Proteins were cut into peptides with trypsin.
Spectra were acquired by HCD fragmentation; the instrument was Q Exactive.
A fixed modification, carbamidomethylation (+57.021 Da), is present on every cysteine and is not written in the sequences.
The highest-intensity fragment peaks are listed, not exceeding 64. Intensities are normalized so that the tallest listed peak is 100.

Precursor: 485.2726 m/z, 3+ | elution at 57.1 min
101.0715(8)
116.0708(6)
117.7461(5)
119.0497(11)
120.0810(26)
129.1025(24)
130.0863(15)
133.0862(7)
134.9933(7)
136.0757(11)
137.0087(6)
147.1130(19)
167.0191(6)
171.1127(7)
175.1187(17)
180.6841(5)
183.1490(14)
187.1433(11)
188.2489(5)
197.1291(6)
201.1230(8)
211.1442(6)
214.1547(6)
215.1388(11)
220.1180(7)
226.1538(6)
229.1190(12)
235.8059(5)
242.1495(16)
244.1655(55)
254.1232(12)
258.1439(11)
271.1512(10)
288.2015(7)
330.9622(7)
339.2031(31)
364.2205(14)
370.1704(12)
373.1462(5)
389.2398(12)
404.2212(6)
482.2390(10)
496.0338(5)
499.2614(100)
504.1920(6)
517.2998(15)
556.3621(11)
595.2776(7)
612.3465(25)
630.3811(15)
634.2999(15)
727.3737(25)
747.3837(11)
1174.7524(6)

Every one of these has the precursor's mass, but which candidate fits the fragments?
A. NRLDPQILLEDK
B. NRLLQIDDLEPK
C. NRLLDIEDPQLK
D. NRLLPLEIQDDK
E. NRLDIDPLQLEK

Candidate E: NRLDIDPLQLEK. Series b and y, matched ions: 3 for A, 3 for B, 3 for C, 2 for D and 9 for E.

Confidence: 0.99
Interpreted peaks: 147.1130 = y1 | 389.2398 = y3 | 517.2998 = y4 | 630.3811 = y5 | 364.2205 = y6(2+) | 271.1512 = b2 | 499.2614 = b4 | 612.3465 = b5 | 727.3737 = b6 | 129.1025 = y1-18 | 130.0863 = y1-17 | 258.1439 = y2-18 | 254.1232 = b2-17 | 482.2390 = b4-17 | 339.2031 = int(PLQ) | 101.0715 = Q immonium